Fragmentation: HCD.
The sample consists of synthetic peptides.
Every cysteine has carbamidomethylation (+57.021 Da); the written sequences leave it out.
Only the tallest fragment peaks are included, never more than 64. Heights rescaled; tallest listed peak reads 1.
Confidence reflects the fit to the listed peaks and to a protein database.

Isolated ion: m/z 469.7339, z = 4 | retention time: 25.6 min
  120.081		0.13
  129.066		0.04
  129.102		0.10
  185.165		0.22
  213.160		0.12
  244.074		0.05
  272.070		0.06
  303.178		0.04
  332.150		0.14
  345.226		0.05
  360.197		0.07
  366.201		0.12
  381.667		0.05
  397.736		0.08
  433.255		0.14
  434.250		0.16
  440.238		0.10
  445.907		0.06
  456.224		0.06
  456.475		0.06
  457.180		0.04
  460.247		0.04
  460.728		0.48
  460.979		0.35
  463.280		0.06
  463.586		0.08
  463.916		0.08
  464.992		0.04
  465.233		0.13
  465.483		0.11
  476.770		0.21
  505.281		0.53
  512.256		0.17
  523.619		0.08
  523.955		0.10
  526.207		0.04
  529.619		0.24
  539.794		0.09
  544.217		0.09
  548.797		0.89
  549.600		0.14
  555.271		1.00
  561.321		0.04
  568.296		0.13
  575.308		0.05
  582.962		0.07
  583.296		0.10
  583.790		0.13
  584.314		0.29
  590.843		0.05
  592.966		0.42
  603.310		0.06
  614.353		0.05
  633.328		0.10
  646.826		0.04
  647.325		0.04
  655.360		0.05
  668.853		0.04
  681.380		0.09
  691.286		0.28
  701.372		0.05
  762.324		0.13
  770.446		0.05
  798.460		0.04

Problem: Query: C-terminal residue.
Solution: R (arginine).

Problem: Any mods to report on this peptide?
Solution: Nope.

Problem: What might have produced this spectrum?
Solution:
- ECGKSFASGSALLQHQR (prob. 99%)

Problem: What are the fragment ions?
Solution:
immonium F	120.081
b2-H2O	272.070
y2	303.178
y10^3+	366.201
b7-H2O^2+	381.667
y6^2+	397.736
y7^2+	433.255
y3	440.238
precursor-H2O^4+	465.233
precursor-NH3^4+	465.483
y8^2+	476.770
y9^2+	505.281
y15^3+	529.619
y10-H2O^2+	539.794
b5-H2O	544.217
y10^2+	548.797
y4	568.296
y11-H2O^2+	575.308
y16^3+	582.962
y16^3+ isotope	583.296
y11^2+	584.314
y5	681.380
b6-H2O	691.286
y13^2+	701.372
b7-H2O	762.324